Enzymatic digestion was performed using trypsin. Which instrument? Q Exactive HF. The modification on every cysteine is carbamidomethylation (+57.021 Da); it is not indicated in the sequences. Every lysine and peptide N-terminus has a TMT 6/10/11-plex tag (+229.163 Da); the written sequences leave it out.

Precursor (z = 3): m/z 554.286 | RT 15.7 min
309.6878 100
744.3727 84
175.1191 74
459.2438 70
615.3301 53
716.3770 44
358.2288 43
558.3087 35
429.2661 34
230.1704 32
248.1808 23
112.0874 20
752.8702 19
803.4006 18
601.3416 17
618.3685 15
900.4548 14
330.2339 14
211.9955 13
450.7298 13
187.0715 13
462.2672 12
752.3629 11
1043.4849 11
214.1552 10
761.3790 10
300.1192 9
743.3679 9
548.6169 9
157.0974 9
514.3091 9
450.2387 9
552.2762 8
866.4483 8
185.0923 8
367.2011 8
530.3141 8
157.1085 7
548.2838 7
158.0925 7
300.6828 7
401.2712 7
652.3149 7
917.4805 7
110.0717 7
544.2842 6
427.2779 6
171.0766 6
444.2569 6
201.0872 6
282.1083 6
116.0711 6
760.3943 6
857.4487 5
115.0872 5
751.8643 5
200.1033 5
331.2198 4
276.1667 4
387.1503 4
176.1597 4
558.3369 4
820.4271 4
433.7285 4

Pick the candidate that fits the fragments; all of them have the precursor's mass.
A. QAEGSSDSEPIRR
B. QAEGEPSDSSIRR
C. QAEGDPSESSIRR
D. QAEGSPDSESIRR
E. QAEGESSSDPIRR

Selected: B, QAEGEPSDSSIRR. Matched b and y ions stand at 8 for A, 16 for B, 11 for C, 8 for D and 11 for E.

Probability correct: 0.99
Ions assigned:
- y(1), 175.1191
- y(2), 331.2198
- y(5), 618.3685
- y(5)^2+, 309.6878
- y(6)^2+, 367.2011
- y(7), 820.4271
- y(8), 917.4805
- y(8)^2+, 459.2438
- y(10)^2+, 552.2762
- y(12)^2+, 652.3149
- b(1), 358.2288
- b(2), 429.2661
- b(3), 558.3087
- b(4), 615.3301
- b(5), 744.3727
- b(8), 1043.4849
- y(1)-18, 157.1085
- y(1)-17, 158.0925
- y(3)-17, 427.2779
- y(4)-17, 514.3091
- y(5)-17, 601.3416
- y(5)-18^2+, 300.6828
- y(7)-17, 803.4006
- y(8)-17, 900.4548
- y(8)-18^2+, 450.2387
- y(8)-17^2+, 450.7298
- a(1), 330.2339
- a(2), 401.2712
- a(3), 530.3141
- a(5), 716.3770
- precursor-18^3+, 548.2838
- precursor-17^3+, 548.6169
- int. PS-28, 157.0974
- int. PS, 185.0923
- int. EG, 187.0715
- int. AE, 201.0872
- int. PSD-18, 282.1083
- int. PSD, 300.1192
- int. AEGE, 387.1503
- int. SSIR, 444.2569
- immonium R-17, 112.0874
- tag ion, 230.1704